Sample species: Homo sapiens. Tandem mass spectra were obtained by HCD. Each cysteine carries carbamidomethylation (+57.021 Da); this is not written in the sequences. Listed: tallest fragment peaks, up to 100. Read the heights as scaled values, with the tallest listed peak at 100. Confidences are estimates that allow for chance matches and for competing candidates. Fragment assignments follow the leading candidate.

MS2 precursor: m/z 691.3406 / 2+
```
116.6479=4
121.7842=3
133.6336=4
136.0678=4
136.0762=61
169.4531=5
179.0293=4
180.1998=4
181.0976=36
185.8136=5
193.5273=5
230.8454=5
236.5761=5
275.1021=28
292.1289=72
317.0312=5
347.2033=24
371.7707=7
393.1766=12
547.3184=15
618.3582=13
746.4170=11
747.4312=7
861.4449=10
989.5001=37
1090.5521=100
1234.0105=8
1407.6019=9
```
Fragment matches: y3 (347.20) | y5 (547.32) | y6 (618.36) | y7 (746.42) | y8 (861.44) | y10 (989.50) | y11 (1090.55) | b2 (292.13) | b3 (393.18) | b2-NH3 (275.10) | immonium Y (136.08)
Matches:
1) YQTGADQASITAR, probability 0.99
Theoretical neutral mass: 1380.6634 Da
Mass error: +2.4 ppm
Matched intensity: 76%
From protein: Diablo IAP-binding mitochondrial protein (DIABLO, Q9NR28)
Location: 172-184
Taxon: Homo sapiens